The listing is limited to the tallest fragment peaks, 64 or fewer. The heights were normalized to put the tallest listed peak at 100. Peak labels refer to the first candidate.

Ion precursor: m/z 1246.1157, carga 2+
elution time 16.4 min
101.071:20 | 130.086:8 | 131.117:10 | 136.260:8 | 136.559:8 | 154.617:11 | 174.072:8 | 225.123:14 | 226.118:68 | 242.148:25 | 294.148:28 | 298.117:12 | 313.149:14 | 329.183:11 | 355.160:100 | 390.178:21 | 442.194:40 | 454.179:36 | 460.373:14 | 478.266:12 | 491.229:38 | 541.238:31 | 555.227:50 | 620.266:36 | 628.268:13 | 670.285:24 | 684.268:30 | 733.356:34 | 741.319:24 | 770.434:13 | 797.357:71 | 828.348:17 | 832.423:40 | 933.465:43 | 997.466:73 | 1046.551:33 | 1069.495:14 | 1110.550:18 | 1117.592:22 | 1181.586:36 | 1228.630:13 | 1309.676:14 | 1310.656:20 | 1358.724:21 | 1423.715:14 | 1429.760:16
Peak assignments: 294.148 = y2 +M[Oxidation]K | 454.179 = y3 +C[Carbamidomethyl] | 555.227 = y4 +T | 684.268 = y5 +E | 797.357 = y6 +L | 997.466 = y8 +TV | 1110.550 = y9 +L | 1181.586 = y10 +A | 242.148 = b2 +IQ | 329.183 = b3 +S | 1069.495 = b9 | 1310.656 = b11 +IQ | 130.086 = y1-NH3 | 390.178 = y3-CH4SO | 491.229 = y4-CH4SO | 620.266 = y5-CH4SO | 733.356 = y6-CH4SO | 832.423 = y7-CH4SO | 933.465 = y8-CH4SO | 1046.551 = y9-CH4SO | 1117.592 = y10-CH4SO | 225.123 = b2-NH3 | 313.149 = internal QSP | 355.160 = internal PQE | 442.194 = internal SPQE | 541.238 = internal PQEW | 670.285 = internal PQEWE | 741.319 = internal PQEWEA | 101.071 = Imm-Q
ID: IQSPQEWEAIQALTVLETC[Carbamidomethyl]M[Oxidation]K [99%]
Formula: C108H175N27O36S2; Theoretical neutral mass: 2490.2134 Da; Precursor error: +1.4 ppm; Share of listed intensity explained: 78%; Precursor neutral mass: 2490.217 Da; Residues the ladder does not order: I1-Q2, P4-A9, I10-Q11, T14-V15, M20-K21

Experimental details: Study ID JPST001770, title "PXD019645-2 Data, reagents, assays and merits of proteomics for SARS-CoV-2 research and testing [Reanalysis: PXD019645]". Protease for the digest: trypsin. Instrument for these spectra: Orbitrap Fusion Lumos.